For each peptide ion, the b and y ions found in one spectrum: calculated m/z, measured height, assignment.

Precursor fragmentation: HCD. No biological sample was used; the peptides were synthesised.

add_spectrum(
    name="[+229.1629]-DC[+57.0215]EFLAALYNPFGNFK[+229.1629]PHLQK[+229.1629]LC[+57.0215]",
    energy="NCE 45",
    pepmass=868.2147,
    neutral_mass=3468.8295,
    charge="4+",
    mz=[179.048, 345.197, 505.228, 514.300, 634.270, 649.390, 682.057, 741.455, 777.449, 781.339, 814.989, 872.011, 890.533, 894.423, 900.521, 965.460, 974.056, 1022.582, 1027.592, 1036.497, 1124.645, 1149.581],
    ab=[2, 11, 13, 2, 78, 9, 2, 3, 10, 100, 2, 1, 9, 49, 3, 43, 2, 4, 4, 33, 16, 5],
    assignment=["y(1)", "b(1)", "b(2)", "y(6)^2", "b(3)", "y(3)", "y(13)^3", "y(8)^2", "y(4)", "b(4)", "y(9)^2", "y(10)^2", "y(5)", "b(5)", "y(11)^2", "b(6)", "y(12)^2", "y(13)^2", "y(6)", "b(7)", "y(7)", "b(8)"]
)

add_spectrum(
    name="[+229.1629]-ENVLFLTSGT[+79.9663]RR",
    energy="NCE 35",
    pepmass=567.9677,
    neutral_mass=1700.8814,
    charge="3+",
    mz=[166.114, 175.119, 328.647, 331.220, 359.213, 379.171, 435.713, 473.256, 509.247, 569.256, 572.324, 656.288, 685.408, 757.335, 764.392, 832.477, 870.419, 945.561],
    ab=[23, 46, 3, 5, 4, 5, 3, 30, 1, 4, 100, 6, 86, 15, 3, 49, 5, 8],
    assignment=["y(2)^2", "y(1)", "y(5)^2", "y(2)", "b(1)", "y(6)^2", "y(7)^2", "b(2)", "y(8)^2", "y(4)", "b(3)", "y(5)", "b(4)", "y(6)", "b(11)^2", "b(5)", "y(7)", "b(6)"]
)

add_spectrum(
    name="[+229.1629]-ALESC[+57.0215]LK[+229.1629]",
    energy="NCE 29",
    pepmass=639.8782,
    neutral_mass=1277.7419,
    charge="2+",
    mz=[301.207, 376.276, 414.291, 489.360, 543.334, 630.366, 649.390, 736.422, 790.397, 865.465, 903.481, 978.549],
    ab=[84, 61, 62, 22, 96, 42, 27, 100, 21, 79, 38, 86],
    assignment=["b(1)", "y(1)", "b(2)", "y(2)", "b(3)", "b(4)", "y(3)", "y(4)", "b(5)", "y(5)", "b(6)", "y(6)"]
)

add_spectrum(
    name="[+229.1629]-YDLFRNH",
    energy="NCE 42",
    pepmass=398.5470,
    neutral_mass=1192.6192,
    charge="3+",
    mz=[156.077, 270.120, 287.148, 343.690, 393.234, 426.221, 462.761, 508.260, 573.289, 621.345, 686.373, 768.413, 801.400],
    ab=[40, 9, 21, 1, 38, 7, 5, 100, 11, 12, 3, 3, 2],
    assignment=["y(1)", "y(2)", "y(4)^2", "y(5)^2", "b(1)", "y(3)", "b(5)^2", "b(2)", "y(4)", "b(3)", "y(5)", "b(4)", "y(6)"]
)

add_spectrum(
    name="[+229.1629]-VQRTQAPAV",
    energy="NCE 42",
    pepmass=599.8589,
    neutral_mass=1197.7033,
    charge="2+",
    mz=[118.086, 189.123, 286.176, 329.239, 357.213, 357.727, 421.756, 457.274, 505.801, 541.319, 613.398, 714.446, 742.421, 842.505, 870.479, 913.542],
    ab=[5, 20, 100, 38, 15, 19, 73, 46, 47, 24, 6, 20, 7, 17, 25, 17],
    assignment=["y(1)", "y(2)", "y(3)", "b(1)", "y(4)", "b(4)^2", "b(5)^2", "b(6)^2", "b(7)^2", "b(8)^2", "b(3)", "b(4)", "y(7)", "b(5)", "y(8)", "b(6)"]
)

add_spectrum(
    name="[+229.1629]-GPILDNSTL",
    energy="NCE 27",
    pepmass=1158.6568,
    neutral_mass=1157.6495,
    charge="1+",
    mz=[287.192, 384.244, 497.328, 610.413, 662.336, 725.440, 839.482, 872.472, 926.514, 1027.562],
    ab=[12, 2, 34, 39, 3, 100, 25, 15, 29, 30],
    assignment=["b(1)", "b(2)", "b(3)", "b(4)", "y(6)", "b(5)", "b(6)", "y(8)", "b(7)", "b(8)"]
)

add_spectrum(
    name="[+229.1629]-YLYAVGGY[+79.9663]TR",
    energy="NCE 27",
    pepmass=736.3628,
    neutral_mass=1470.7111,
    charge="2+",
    mz=[175.119, 276.167, 393.234, 506.318, 576.218, 633.239, 669.381, 732.308, 740.418, 803.345, 839.486, 896.508, 953.529, 966.408, 1079.492, 1196.559, 1297.607],
    ab=[48, 6, 100, 87, 12, 92, 64, 58, 76, 63, 69, 20, 13, 77, 54, 17, 17],
    assignment=["y(1)", "y(2)", "b(1)", "b(2)", "y(4)", "y(5)", "b(3)", "y(6)", "b(4)", "y(7)", "b(5)", "b(6)", "b(7)", "y(8)", "y(9)", "b(8)", "b(9)"]
)

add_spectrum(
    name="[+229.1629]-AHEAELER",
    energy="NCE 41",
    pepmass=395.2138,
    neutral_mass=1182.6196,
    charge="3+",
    mz=[175.119, 219.637, 284.158, 301.207, 304.162, 319.677, 417.246, 438.266, 546.288, 567.309, 617.325, 746.368],
    ab=[54, 29, 11, 100, 12, 2, 16, 54, 12, 6, 13, 5],
    assignment=["y(1)", "b(2)^2", "b(3)^2", "b(1)", "y(2)", "b(4)^2", "y(3)", "b(2)", "y(4)", "b(3)", "y(5)", "y(6)"]
)

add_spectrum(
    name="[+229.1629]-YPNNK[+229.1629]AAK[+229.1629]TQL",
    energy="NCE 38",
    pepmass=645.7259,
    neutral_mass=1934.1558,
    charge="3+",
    mz=[260.160, 393.234, 490.286, 538.319, 573.837, 604.329, 609.403, 666.424, 723.446, 771.972, 787.985, 789.503, 860.540, 1217.704],
    ab=[1, 66, 1, 9, 10, 4, 5, 5, 5, 100, 2, 9, 10, 1],
    assignment=["y(2)", "b(1)", "b(2)", "b(5)^2", "b(6)^2", "b(3)", "y(7)^2", "y(8)^2", "y(9)^2", "y(10)^2", "b(8)^2", "y(5)", "y(6)", "b(7)"]
)

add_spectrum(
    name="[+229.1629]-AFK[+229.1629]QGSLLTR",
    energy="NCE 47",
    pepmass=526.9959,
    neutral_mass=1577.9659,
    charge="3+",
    mz=[175.119, 276.167, 301.207, 403.270, 448.276, 467.300, 495.810, 502.335, 539.326, 566.356, 589.367, 595.869, 639.890, 646.388, 652.411, 774.447],
    ab=[100, 14, 41, 31, 19, 17, 39, 9, 94, 5, 5, 20, 9, 18, 7, 14],
    assignment=["y(1)", "y(2)", "b(1)", "b(3)^2", "b(2)", "b(4)^2", "b(5)^2", "y(4)", "b(6)^2", "y(8)^2", "y(5)", "b(7)^2", "y(9)^2", "y(6)", "b(8)^2", "y(7)"]
)